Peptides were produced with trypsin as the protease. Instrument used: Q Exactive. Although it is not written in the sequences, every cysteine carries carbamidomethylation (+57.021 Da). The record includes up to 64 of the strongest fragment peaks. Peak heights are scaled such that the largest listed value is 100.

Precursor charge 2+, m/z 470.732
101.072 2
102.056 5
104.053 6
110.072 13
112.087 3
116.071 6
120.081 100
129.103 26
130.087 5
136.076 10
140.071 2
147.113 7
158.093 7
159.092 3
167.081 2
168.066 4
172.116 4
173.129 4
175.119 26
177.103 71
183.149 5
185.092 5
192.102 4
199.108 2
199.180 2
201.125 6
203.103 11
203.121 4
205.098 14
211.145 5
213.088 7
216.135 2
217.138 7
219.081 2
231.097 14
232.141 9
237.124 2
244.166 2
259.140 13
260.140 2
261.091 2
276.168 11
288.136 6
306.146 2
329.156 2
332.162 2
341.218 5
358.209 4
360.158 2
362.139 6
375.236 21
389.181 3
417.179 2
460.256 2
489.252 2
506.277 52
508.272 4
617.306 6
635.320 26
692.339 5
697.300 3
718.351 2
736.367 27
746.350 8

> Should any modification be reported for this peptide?
None to report.

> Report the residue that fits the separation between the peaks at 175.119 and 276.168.
Gap 101.049: threonine (T), residue mass 101.048.

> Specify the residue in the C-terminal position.
Arginine, i.e. R.

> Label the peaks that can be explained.
| m/z | ion |
|---|---|
| 102.056 | Imm-E |
| 104.053 | Imm-M |
| 112.087 | Imm-R-NH3 |
| 120.081 | Imm-F |
| 158.093 | y1-NH3 |
| 173.129 | internal VT-CO |
| 175.119 | y1 |
| 177.103 | a2 |
| 201.125 | internal VT |
| 203.103 | internal TE-CO |
| 205.098 | b2 |
| 213.088 | internal TE-H2O |
| 231.097 | internal TE |
| 259.140 | y2-NH3 |
| 261.091 | internal EM |
| 276.168 | y2 |
| 288.136 | b3-H2O |
| 306.146 | b3 |
| 332.162 | internal MVT |
| 358.209 | y3-NH3 |
| 360.158 | internal EMV |
| 362.139 | internal TEM |
| 375.236 | y3 |
| 417.179 | b4-H2O |
| 489.252 | y4-NH3 |
| 506.277 | y4 |
| 617.306 | y5-H2O |
| 635.320 | y5 |
| 718.351 | y6-H2O |
| 736.367 | y6 |

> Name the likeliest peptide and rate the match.
GFTEMVTR - high

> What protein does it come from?
Importin beta-2 subunit (NCU03690, Q1K804), residues 866 to 873.